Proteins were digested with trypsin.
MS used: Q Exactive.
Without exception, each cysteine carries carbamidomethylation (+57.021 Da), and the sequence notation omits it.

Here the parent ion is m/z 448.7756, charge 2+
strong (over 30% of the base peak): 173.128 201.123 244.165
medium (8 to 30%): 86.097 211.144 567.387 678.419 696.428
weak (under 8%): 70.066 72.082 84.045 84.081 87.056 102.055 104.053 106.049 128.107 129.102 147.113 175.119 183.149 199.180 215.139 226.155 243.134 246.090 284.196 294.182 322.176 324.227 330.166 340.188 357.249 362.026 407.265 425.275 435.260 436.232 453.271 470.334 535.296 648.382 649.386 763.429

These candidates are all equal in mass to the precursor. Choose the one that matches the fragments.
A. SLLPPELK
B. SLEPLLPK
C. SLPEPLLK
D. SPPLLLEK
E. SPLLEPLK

Choose B, SLEPLLPK. Tally of matched b and y ions: 3 for A, 9 for B, 4 for C, 1 for D and 2 for E.

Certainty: 99%
Peak labels: 173.128 [a2], 244.165 [y2], 201.123 [b2], 86.097 [Imm-L/I], 567.387 [y5], 696.428 [y6], 678.419 [y6-H2O], 211.144 [int(PL)], 357.249 [y3], 324.227 [int(PLL)], 70.066 [Imm-P], 102.055 [Imm-E], 226.155 [y2-H2O], 453.271 [int(LEPL)], 284.196 [y5^2], 147.113 [y1], 243.134 [int(LE)], 340.188 [int(LEP)], 129.102 [y1-H2O], 330.166 [b3], 183.149 [int(PL-CO)], 215.139 [int(LE-CO)], 470.334 [y4], 84.081 [Imm-K-NH3], 322.176 [int(LEP-H2O)], 84.045 [Imm-E-H2O]